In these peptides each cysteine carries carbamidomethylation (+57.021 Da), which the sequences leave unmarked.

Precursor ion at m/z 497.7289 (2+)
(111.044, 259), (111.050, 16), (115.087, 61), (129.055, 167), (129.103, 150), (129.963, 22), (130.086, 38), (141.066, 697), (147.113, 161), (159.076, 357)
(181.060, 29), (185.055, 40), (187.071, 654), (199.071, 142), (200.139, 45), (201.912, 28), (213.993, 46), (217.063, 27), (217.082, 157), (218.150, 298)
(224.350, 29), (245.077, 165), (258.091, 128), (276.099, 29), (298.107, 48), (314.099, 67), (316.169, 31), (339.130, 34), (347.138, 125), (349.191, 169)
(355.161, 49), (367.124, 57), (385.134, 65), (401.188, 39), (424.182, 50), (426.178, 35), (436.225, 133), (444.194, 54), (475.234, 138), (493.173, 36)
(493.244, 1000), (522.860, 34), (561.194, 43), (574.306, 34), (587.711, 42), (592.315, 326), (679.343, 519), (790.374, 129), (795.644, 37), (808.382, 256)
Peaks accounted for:
y1-18: 129.103
y1-17: 130.086
y1: 147.113
a2: 159.076
b2: 187.071
int. ES-18: 199.071
y2-18: 200.139
int. ES: 217.082
y2: 218.150
int. DE: 245.077
b3-18: 298.107
int. GSMA: 347.138
y3: 349.191
b4-18: 385.134
y4: 436.225
y5-18: 475.234
y5: 493.244
y6-18: 574.306
y6: 592.315
y7: 679.343
y8-18: 790.374
y8: 808.382
Top candidate: ADESVGSMAK
Conf.: high, 99%
Also possible: none close
Modifications: none; Elemental formula: C39H67N11O17S; Bond coverage: 8 of 9; Species: Homo sapiens; Observed mass: 993.443 Da

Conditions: Species: Homo sapiens. Fragmentation method: HCD.